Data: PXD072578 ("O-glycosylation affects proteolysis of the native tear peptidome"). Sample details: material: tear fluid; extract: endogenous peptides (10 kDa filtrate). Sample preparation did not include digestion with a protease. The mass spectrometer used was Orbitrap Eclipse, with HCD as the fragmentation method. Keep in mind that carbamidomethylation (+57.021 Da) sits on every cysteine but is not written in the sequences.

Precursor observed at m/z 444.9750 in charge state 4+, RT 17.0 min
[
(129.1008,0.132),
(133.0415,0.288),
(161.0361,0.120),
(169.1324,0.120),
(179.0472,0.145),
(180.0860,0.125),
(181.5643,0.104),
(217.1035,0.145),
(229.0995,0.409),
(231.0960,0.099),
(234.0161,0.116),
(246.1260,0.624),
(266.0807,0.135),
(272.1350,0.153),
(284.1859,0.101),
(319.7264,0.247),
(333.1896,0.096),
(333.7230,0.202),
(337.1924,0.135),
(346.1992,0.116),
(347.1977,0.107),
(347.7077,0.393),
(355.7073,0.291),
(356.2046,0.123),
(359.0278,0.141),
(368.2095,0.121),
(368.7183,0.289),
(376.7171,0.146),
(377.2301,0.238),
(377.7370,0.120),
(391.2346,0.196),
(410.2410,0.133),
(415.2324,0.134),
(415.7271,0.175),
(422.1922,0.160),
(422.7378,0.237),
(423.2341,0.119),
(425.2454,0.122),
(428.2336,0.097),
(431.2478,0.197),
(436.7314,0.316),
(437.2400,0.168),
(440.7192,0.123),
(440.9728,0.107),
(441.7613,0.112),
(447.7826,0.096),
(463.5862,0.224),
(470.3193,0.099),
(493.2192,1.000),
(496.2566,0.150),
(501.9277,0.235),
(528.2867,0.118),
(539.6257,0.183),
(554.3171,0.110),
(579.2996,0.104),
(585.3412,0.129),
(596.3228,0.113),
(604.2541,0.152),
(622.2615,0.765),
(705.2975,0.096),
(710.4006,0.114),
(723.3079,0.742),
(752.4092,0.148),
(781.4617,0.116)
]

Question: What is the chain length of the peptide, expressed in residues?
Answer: It contains 15 residues.

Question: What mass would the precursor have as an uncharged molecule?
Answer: The neutral mass is 1775.871 Da, from (m/z − 1.00728) × 4.

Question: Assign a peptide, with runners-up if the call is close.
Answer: CLDGKRKPVTEARSC 99%

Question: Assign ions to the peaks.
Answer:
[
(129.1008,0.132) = unknown,
(133.0415,0.288) = a(1),
(161.0361,0.120) = y(1)-H2O,
(169.1324,0.120) = unknown,
(179.0472,0.145) = y(1),
(180.0860,0.125) = unknown,
(181.5643,0.104) = unknown,
(217.1035,0.145) = unknown,
(229.0995,0.409) = unknown,
(231.0960,0.099) = unknown,
(234.0161,0.116) = unknown,
(246.1260,0.624) = a(2),
(266.0807,0.135) = y(2),
(272.1350,0.153) = unknown,
(284.1859,0.101) = unknown,
(319.7264,0.247) = unknown,
(333.1896,0.096) = unknown,
(333.7230,0.202) = unknown,
(337.1924,0.135) = unknown,
(346.1992,0.116) = unknown,
(347.1977,0.107) = unknown,
(347.7077,0.393) = unknown,
(355.7073,0.291) = unknown,
(356.2046,0.123) = unknown,
(359.0278,0.141) = unknown,
(368.2095,0.121) = unknown,
(368.7183,0.289) = unknown,
(376.7171,0.146) = unknown,
(377.2301,0.238) = unknown,
(377.7370,0.120) = unknown,
(391.2346,0.196) = unknown,
(410.2410,0.133) = unknown,
(415.2324,0.134) = unknown,
(415.7271,0.175) = unknown,
(422.1922,0.160) = unknown,
(422.7378,0.237) = unknown,
(423.2341,0.119) = unknown,
(425.2454,0.122) = unknown,
(428.2336,0.097) = unknown,
(431.2478,0.197) = unknown,
(436.7314,0.316) = unknown,
(437.2400,0.168) = unknown,
(440.7192,0.123) = p-NH3++++,
(440.9728,0.107) = p-NH3++++ isotope,
(441.7613,0.112) = unknown,
(447.7826,0.096) = unknown,
(463.5862,0.224) = y(12)+++,
(470.3193,0.099) = int(GKRK),
(493.2192,1.000) = y(4),
(496.2566,0.150) = unknown,
(501.9277,0.235) = y(13)+++,
(528.2867,0.118) = unknown,
(539.6257,0.183) = y(14)+++,
(554.3171,0.110) = unknown,
(579.2996,0.104) = unknown,
(585.3412,0.129) = unknown,
(596.3228,0.113) = unknown,
(604.2541,0.152) = y(5)-H2O,
(622.2615,0.765) = y(5),
(705.2975,0.096) = y(6)-H2O,
(710.4006,0.114) = unknown,
(723.3079,0.742) = y(6),
(752.4092,0.148) = unknown,
(781.4617,0.116) = unknown
]

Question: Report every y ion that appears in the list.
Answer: y1, y2, y4, y5, y6, y12, y13 and y14.